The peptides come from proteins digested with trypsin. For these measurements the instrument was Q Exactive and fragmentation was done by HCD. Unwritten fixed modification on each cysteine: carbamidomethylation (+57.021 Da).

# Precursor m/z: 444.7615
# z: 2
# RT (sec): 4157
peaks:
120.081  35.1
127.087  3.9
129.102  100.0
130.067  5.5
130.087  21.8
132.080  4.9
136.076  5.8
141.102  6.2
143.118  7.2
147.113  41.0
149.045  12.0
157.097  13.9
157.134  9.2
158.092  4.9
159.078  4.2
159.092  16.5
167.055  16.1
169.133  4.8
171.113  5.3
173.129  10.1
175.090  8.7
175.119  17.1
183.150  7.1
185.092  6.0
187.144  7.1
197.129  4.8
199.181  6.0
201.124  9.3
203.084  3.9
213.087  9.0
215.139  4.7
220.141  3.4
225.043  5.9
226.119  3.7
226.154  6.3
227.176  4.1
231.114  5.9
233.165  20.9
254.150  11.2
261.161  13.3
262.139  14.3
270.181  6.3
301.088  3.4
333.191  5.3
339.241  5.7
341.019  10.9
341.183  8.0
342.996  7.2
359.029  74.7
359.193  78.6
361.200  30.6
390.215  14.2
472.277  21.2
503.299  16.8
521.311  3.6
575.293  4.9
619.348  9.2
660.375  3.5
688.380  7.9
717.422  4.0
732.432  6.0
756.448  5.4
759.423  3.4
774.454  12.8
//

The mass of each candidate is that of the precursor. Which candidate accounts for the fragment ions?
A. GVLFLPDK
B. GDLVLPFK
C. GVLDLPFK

GVLFLPDK (A).

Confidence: confident, 99%
Peak identities:
mz,ion
120.081,Imm-F
129.102,a2
130.087,y1-NH3
147.113,y1
157.097,b2
185.092,internal PD-CO
213.087,internal PD
233.165,internal LF-CO
261.161,internal LF
262.139,y2
270.181,b3
341.183,y3-H2O
359.193,y3
472.277,y4
619.348,y5
732.432,y6